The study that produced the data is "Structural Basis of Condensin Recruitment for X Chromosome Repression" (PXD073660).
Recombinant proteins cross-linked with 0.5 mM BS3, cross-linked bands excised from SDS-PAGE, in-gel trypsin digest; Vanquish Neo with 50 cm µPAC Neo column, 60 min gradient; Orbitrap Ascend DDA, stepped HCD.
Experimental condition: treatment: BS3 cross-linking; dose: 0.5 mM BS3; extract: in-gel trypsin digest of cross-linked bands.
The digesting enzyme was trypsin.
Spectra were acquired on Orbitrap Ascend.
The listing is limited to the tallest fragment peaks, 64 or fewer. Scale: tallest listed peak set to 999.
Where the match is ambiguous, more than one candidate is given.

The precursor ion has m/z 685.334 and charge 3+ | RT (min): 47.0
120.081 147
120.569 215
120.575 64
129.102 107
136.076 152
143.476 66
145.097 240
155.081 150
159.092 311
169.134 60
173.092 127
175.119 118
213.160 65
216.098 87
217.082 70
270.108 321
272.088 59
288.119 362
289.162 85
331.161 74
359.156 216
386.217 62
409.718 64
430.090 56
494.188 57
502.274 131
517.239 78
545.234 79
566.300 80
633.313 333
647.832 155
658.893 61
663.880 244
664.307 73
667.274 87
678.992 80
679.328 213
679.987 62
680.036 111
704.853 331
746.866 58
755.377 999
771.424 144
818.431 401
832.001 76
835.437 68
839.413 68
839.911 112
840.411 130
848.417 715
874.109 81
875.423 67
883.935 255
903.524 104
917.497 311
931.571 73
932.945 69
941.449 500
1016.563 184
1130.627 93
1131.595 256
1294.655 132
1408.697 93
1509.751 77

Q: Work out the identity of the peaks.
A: 175.119 (y1), 289.162 (y2), 502.274 (y4), 633.313 (y5), 818.431 (y6), 409.718 (y6 2+), 917.497 (y7), 1016.563 (y8), 1131.595 (y9), 566.300 (y9 2+), 1294.655 (y10), 647.832 (y10 2+), 1408.697 (y11), 704.853 (y11 2+), 1509.751 (y12), 755.377 (y12 2+), 848.417 (y13 2+), 883.935 (y14 2+), 941.449 (y15 2+), 173.092 (b2), 288.119 (b3), 359.156 (b4), 545.234 (b5), 746.866 (y12-NH3 2+), 839.413 (y13-H2O 2+), 839.911 (y13-NH3 2+), 875.423 (y14-NH3 2+), 155.081 (b2-H2O), 270.108 (b3-H2O), 145.097 (a2), 331.161 (a4), 517.239 (a5), 679.328 (p-H2O 3+), 216.098 (internal TN), 217.082 (internal TD), 494.188 (internal TNYD), 136.076 (imm. Y), 159.092 (imm. W), 840.411 (y13-NH3 2+ iso1)

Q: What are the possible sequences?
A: ATDAWTNYDVVK[Carbamidomethyl]MNVNR
How sure: good, 90%